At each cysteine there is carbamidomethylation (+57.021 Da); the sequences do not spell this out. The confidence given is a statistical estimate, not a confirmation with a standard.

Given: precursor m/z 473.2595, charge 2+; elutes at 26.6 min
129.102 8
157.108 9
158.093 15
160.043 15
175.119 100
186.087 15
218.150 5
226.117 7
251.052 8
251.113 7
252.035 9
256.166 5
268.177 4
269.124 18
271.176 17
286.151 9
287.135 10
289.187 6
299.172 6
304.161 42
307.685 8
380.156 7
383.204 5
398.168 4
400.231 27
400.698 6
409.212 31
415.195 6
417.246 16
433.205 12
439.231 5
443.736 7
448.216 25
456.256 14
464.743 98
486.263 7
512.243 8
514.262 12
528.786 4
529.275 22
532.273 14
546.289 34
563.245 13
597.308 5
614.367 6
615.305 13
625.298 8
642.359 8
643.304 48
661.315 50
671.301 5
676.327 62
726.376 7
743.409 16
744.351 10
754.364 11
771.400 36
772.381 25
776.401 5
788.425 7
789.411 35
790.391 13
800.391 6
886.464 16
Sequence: RKDEIER, probability 0.99
Modified residues: none; Molecular formula: C38H68N14O14; Precursor error: +0.5 ppm; Share of listed intensity explained: 57%; Bonds covered: 6 of 6; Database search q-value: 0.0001; Taxon: Homo sapiens; Neutral mass: 944.504 Da
Marked peaks:
* 175.119 = y1
* 304.161 = y2
* 417.246 = y3
* 546.289 = y4
* 661.315 = y5
* 789.411 = y6
* 400.231 = b3
* 529.275 = b4
* 642.359 = b5
* 771.400 = b6
* 157.108 = y1-18
* 158.093 = y1-17
* 286.151 = y2-18
* 287.135 = y2-17
* 643.304 = y5-18
* 772.381 = y6-17
* 268.177 = b2-17
* 383.204 = b3-17
* 512.243 = b4-17
* 614.367 = a5
* 743.409 = a6
* 464.743 = parent-17(2+)
Probably co-isolated: EREVEER, 2+, precursor 473.73. Ions: b3 415.195, y3 433.205, b4 514.262, y4 532.273

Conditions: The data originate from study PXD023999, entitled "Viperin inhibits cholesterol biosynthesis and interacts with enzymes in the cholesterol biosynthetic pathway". The sample is from Homo sapiens. The study asks how the antiviral protein viperin affects cholesterol biosynthesis and which proteins it binds. FLAG-tagged viperin or empty vector was expressed in HEK293T cells, and anti-FLAG immunoprecipitates were analysed by label-free proteomics in triplicate to define the viperin interactome. Experimental condition: strain: HEK293T; material: cells; genotype: 3x-FLAG empty vector; treatment: anti-FLAG pull-down; extract: anti-FLAG immunoprecipitation. The peptides result from digestion with trypsin. Recorded with HCD fragmentation (instrument: Orbitrap Fusion).